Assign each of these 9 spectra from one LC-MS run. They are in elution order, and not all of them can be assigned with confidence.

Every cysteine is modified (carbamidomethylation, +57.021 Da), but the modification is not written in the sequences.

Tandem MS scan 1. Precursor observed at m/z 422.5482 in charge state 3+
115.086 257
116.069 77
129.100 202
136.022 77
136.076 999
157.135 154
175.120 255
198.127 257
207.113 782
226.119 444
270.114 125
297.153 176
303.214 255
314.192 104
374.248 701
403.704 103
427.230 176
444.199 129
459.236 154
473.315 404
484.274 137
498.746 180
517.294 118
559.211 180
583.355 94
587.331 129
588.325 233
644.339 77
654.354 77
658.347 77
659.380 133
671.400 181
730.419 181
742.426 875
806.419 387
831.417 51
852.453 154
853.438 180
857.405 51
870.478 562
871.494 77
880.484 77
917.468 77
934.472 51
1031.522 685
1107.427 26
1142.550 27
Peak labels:
y1 +R 175.120
y2 +K 303.214
y3 +A 374.248
y4 +V 473.315
y7 +AM[+15.9949]D 806.419
y7 2+ 403.704
y8 +Q 934.472
y9 +P 1031.522
y8-CH4SO 870.478
y8-NH3 2+ 459.236
a2 207.113
PQ internal 226.119
PQA internal 297.153
PQAM[+15.9949]D internal 559.211
Y immonium 136.076
Proposed peptide: AYPQAM[+15.9949]DVAKR, firm, 98%
Formula: C54H88N16O17S; Error: -0.5 ppm; Bonds covered: 7 of 10

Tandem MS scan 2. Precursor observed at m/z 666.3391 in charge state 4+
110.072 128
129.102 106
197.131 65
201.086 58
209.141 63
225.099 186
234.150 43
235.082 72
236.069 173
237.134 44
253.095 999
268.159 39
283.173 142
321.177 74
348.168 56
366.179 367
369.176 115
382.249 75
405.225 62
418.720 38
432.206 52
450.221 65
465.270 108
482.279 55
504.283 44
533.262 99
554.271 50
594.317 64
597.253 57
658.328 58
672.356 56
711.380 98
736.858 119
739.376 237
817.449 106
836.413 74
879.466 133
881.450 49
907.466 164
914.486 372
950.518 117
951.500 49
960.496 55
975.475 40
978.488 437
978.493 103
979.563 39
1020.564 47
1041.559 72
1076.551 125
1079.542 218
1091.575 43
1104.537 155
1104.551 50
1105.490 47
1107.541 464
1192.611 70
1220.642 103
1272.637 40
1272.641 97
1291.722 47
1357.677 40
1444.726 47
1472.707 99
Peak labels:
y3 +SSK 321.177
y4 +E 450.221
y5 +M[+15.9949] 597.253
y8 +GKV 881.450
y9 +P 978.493
b2 +DH 253.095
b3 +I 366.179
b9 1104.537
b11 +PA 1272.637
b13 +AE 1472.707
b13 2+ 736.858
y1-H2O 129.102
y4-H2O 432.206
y9-H2O 960.496
y14-NH3 1444.726
y20-H2O 2+ 1091.575
b2-H2O 235.082
b3-H2O 348.168
a2 225.099
a9 1076.551
EPAA internal 369.176
VPGK internal 382.249
PGKVM[+15.9949]E internal 658.328
PVREQE internal 739.376
H immonium 110.072
Proposed peptide: DHIPVREQEPAAEIVPGKVM[+15.9949]ESSK, good, 90%
Formula: C114H188N32O39S; Error: -6.0 ppm; Bonds covered: 10 of 23; Protein match: Semen coagulum protein (SVP200, A0A7M1IL81)

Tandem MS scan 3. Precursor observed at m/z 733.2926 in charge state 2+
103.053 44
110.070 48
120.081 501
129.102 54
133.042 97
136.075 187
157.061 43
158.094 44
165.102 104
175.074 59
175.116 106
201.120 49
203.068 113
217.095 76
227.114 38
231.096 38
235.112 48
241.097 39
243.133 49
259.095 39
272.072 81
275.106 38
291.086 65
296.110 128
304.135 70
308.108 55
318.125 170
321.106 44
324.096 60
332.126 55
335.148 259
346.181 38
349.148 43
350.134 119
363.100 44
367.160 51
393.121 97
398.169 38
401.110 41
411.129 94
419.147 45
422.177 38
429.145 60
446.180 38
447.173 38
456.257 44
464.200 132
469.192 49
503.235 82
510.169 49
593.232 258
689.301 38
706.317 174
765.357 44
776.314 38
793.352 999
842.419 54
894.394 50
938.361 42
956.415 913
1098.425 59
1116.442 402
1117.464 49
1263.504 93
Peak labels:
y1 +R 175.116
y2 +C 335.148
y3 +E 464.200
y4 +E 593.232
y5 +I 706.317
y6 +S 793.352
y7 +Y 956.415
y8 +C 1116.442
y9 +F 1263.504
b2 +SD 203.068
b3 +F 350.134
b4 +C 510.169
y1-NH3 158.094
y2-NH3 318.125
y3-H2O 446.180
y3-NH3 447.173
y5-NH3 689.301
y6-NH3 776.314
y8-H2O 1098.425
b3-H2O 332.126
a2 175.074
IE internal 243.133
FC internal 308.108
CYS-H2O internal 393.121
CYS internal 411.129
F immonium 120.081
C(cam) immonium 133.042
Y immonium 136.075
Proposed peptide: SDFCYSIEECR, firm, 99%
Formula: C60H88N16O23S2; Error: +3.9 ppm; Bonds covered: 9 of 10

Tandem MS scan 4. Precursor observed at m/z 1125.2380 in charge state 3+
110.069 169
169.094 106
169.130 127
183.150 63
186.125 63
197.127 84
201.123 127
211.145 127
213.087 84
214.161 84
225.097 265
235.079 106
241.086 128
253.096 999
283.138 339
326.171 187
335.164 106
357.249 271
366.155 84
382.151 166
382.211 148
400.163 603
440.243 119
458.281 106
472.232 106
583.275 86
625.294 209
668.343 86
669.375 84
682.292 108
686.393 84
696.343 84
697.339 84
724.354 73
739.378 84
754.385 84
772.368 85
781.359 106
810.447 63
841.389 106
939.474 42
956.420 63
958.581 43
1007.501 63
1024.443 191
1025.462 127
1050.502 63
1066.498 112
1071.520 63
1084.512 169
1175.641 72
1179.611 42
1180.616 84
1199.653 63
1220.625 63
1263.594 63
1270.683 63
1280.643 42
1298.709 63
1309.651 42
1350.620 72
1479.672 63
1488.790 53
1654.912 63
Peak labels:
y3 +PLK 357.249
y15 1654.912
y21 2+ 1175.641
b2 +DH 253.096
b3 +F 400.163
b6 +PAN 682.292
b7 +V 781.359
b9 +QD 1024.443
y6-NH3 669.375
b2-H2O 235.079
b3-H2O 382.151
b19-NH3 2+ 1071.520
a2 225.097
IP-CO internal 183.150
PV internal 197.127
IP internal 211.145
DP internal 213.087
PAN internal 283.138
PVE internal 326.171
PANV internal 382.211
PVEEQ internal 583.275
PANVQD internal 625.294
H immonium 110.069
Proposed peptide: DHFPANVQDPVEEQIPVKDQEGSKDLTPLK, tentative, 60%

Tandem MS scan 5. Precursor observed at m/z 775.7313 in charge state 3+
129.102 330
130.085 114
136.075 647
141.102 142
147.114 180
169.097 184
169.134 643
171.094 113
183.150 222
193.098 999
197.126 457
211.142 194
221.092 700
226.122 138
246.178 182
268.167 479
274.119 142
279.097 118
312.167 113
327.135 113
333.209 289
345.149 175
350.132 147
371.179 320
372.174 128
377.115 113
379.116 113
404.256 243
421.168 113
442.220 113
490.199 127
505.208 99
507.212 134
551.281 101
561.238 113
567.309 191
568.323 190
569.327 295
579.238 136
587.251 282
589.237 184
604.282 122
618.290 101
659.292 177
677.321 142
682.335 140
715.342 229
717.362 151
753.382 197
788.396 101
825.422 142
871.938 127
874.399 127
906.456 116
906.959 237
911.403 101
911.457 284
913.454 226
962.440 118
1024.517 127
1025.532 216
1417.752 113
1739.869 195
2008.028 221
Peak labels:
y1 +K 147.114
y2 +V 246.178
y3 +S 333.209
y4 +A 404.256
y5 +Y 567.309
y6 +D 682.335
y7 +A 753.382
y9 +SA 911.457
y10 +I 1024.517
b2 +GY 221.092
y1-H2O 129.102
y1-NH3 130.085
a2 193.098
PVA internal 268.167
ADY internal 350.132
AADY internal 421.168
CTDK internal 505.208
PICTDK internal 715.342
Y immonium 136.075
Proposed peptide: GYVPVAPICTDKISAADYASVK, good, 90%
Formula: C104H165N25O33S; Error: -0.1 ppm; Bonds covered: 10 of 21; Protein match: Putative protein-lysine deacylase ABHD14B (ABHD14B, G1SYE0)

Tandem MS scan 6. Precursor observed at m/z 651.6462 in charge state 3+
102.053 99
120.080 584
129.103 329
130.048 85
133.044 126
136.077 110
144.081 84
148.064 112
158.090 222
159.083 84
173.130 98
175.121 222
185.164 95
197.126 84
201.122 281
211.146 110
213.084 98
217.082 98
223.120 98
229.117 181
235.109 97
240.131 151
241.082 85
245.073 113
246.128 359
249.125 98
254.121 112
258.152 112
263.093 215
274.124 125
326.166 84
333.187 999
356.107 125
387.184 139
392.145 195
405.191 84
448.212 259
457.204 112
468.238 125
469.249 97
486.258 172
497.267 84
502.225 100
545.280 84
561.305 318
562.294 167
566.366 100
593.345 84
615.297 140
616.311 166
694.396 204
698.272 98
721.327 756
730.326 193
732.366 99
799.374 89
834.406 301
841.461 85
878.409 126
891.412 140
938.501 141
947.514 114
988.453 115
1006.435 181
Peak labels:
y1 +R 175.121
y3 +GT 333.187
y4 +D 448.212
y5 +L 561.305
y6 +C 721.327
y7 +L 834.406
y8 +L 947.514
b2 +DL 229.117
b4 +KE 486.258
b5 +E 615.297
b6 +D 730.326
b8 +FE 1006.435
y1-NH3 158.090
y2-H2O 258.152
b4-H2O 468.238
a2 201.122
KEE internal 387.184
EDF internal 392.145
F immonium 120.080
C(cam) immonium 133.044
Proposed peptide: DLKEEDFELLCLDGTR, firm, 99%
Formula: C83H133N21O31S; Error: -1.5 ppm; Bonds covered: 11 of 15

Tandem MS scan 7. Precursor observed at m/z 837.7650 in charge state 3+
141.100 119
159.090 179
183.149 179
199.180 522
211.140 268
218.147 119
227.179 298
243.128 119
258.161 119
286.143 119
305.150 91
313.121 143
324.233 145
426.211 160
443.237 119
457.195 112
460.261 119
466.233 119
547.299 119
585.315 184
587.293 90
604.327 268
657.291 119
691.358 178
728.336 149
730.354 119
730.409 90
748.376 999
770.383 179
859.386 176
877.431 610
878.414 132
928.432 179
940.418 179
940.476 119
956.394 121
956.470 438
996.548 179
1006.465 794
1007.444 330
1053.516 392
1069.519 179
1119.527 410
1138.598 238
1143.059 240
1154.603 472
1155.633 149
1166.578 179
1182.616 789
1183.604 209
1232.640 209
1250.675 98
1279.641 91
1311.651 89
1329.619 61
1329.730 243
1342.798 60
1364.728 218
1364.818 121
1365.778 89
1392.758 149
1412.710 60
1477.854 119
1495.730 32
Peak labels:
y3 +WVR 460.261
y4 +S 547.299
y5 +G 604.327
y6 +S 691.358
y7 +G 748.376
y8 +E 877.431
y9 +E 1006.465
y10 +L 1119.527
y11 +L 1232.640
y21 2+ 1143.059
b2 +LL 227.179
b9 996.548
b11 +GE 1182.616
b12 +P 1279.641
b13 +L 1392.758
y3-NH3 443.237
y5-NH3 587.293
y7-H2O 730.354
y12-H2O 1311.651
a2 199.180
VGE internal 286.143
W immonium 159.090
Proposed peptide: LLLDDNRGVGEPLLEEGSGSWVR, firm, 99%
Formula: C109H175N31O37; Error: -1.3 ppm; Bonds covered: 12 of 22

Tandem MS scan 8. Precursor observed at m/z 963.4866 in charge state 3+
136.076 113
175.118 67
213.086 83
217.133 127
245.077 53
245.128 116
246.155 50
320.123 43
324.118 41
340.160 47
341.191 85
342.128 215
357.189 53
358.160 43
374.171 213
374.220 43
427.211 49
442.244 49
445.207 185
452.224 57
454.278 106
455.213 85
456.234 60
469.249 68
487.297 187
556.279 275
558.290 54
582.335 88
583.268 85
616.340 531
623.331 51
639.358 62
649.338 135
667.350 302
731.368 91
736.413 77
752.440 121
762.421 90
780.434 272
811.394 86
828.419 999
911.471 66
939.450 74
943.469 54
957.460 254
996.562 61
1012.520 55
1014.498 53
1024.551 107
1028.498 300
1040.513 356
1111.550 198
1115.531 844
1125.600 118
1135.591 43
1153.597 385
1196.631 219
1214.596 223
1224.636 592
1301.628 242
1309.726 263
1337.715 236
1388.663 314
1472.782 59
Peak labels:
y1 +R 175.118
y2 +A 246.155
y4 +LQ 487.297
y5 +E 616.340
y6 +D 731.368
y7 +P 828.419
y8 +E 957.460
y9 +A 1028.498
y10 +S 1115.531
y11 +V 1214.596
y12 +S 1301.628
y13 +S 1388.663
b4 454.278
b5 +Q 582.335
b7 +PT 780.434
b9 +PF 1024.551
b10 +E 1153.597
b11 +A 1224.636
b12 +L 1337.715
y3-NH3 357.189
y7-NH3 811.394
y8-H2O 939.450
b7-H2O 762.421
b10-H2O 1135.591
a7 752.440
a9 996.562
a10 1125.600
a12 1309.726
PD internal 213.086
PF-CO internal 217.133
DE internal 245.077
PF internal 245.128
EPD-H2O internal 324.118
PSR internal 341.191
EPD internal 342.128
DEL internal 358.160
PFE internal 374.171
PFEA internal 445.207
PDEL internal 455.213
PSRQ internal 469.249
PFEAL internal 558.290
PDELQ internal 583.268
PSRQPT internal 667.350
Y immonium 136.076
Proposed peptide: IPSRQPTPFEALYSSVSAEPDELQAR, firm, 99%
Formula: C127H198N34O43; Error: +1.0 ppm; Bonds covered: 19 of 25; Protein match: CUB domain-containing protein (LOC103351441, A0A5F9C668)

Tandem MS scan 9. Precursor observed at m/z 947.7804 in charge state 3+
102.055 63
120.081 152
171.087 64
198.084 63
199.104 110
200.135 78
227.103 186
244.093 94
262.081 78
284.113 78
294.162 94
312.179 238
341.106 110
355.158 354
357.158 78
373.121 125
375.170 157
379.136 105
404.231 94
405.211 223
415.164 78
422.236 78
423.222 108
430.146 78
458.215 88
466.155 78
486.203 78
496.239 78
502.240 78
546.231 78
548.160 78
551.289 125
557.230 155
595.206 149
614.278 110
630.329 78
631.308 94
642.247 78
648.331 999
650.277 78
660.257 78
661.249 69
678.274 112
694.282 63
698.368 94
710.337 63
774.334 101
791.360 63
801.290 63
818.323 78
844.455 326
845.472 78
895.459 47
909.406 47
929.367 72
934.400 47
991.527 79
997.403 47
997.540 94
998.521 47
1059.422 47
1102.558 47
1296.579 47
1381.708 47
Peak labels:
y3 +QFK 422.236
y4 +E 551.289
y5 +P 648.331
y7 +PV 844.455
y8 +F 991.527
b6 678.274
b7 +L 791.360
b10 +IPT 1102.558
y3-H2O 404.231
y3-NH3 405.211
y5-H2O 630.329
y5-NH3 631.308
b5-NH3 548.160
b6-CH4SO 614.278
b6-H2O 660.257
b6-NH3 661.249
b7-NH3 774.334
a6 650.277
EGG internal 244.093
PEQ internal 355.158
M[+15.9949]NI internal 375.170
PVPE internal 423.222
E immonium 102.055
F immonium 120.081
Proposed peptide: SSEM[+15.9949]NILIPTEGGDFNEFPVPEQFK, good, 90%
Formula: C127H189N29O43S; Error: -0.7 ppm; Bonds covered: 8 of 24; Protein match: Adenylyl cyclase-associated protein (CAP1, G1T432)

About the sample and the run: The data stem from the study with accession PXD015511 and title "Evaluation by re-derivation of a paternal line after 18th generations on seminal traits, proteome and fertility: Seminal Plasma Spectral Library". Species: Oryctolagus cuniculus. The study asks whether 18 generations of selection for daily weight gain in a paternal rabbit line changed semen traits, the seminal plasma and sperm proteome, and fertility, by comparing two groups re-derived from vitrified embryos. These runs form a spectral library: a pool of seminal plasma from both groups, split into gel slices and run in data-dependent mode to support later SWATH quantification. Sample details: strain: paternal line R; material: seminal plasma; extract: 1D SDS-PAGE gel slices, in-gel trypsin digest. Cleaved with trypsin. Data acquired on TripleTOF 5600.